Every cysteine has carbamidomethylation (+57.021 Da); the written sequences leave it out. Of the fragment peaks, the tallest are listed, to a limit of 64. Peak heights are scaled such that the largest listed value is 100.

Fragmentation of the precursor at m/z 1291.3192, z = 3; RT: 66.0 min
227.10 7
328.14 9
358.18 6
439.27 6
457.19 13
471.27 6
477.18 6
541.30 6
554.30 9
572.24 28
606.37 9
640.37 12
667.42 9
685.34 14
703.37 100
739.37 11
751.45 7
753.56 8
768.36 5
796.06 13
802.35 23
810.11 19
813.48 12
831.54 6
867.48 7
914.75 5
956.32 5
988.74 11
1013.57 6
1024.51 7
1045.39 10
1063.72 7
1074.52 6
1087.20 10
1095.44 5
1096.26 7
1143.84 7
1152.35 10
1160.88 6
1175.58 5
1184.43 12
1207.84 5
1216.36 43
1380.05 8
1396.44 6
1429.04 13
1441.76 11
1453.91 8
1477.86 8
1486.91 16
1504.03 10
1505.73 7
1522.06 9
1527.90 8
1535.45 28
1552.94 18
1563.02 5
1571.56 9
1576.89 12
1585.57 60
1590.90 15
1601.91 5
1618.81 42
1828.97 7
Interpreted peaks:
mz,ion
477.18,y4
802.35,y7
1441.76,y13
831.54,b7
1074.52,b9
1175.58,b10
1505.73,b13
753.56,b13^2
1618.81,b14
810.11,b14^2
1828.97,b16
988.74,b17^2
1045.39,b18^2
1095.44,b19^2
1152.35,b20^2
1216.36,b21^2
1429.04,b25^2
358.18,y3-H2O
1013.57,y18-H2O^2
813.48,b7-H2O
1601.91,b14-NH3
1590.90,a14
606.37,y5 or b5
685.34,b6-H2O or y6-H2O
703.37,y6 or b6
1585.57,b28^2 or y28^2
Call: SFNRTPKGWTSENIPIM(+15.99)ITIQPTEVNVVPETEDL
Reliability: 99%
PTMs: oxidation on M17; Elemental formula: C171H271N43O57S; Calculated monoisotopic mass: 3870.9350 Da; Explained intensity: 56%; Backbone bonds with an ion: 14 of 33; Taxon: Pogona vitticeps; Observed mass: 3870.936 Da; Stretches of unproven order: S1-K7, G8-W9, S11-N13, P15-I16, P22-V25, N26-V27, V28-E30, T31-L34

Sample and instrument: Organism: Pogona vitticeps. The study profiles transcriptome and proteome changes across the hibernation season in a reptile, the central bearded dragon. Brain, heart and skeletal muscle were taken from three male animals per time point; proteomics compared late hibernation with 2 months post-arousal using label-free quantification. Proteolysis was carried out with trypsin. The spectra were recorded on Orbitrap Fusion Lumos. The fragment scans are low resolution (about ±0.5 m/z).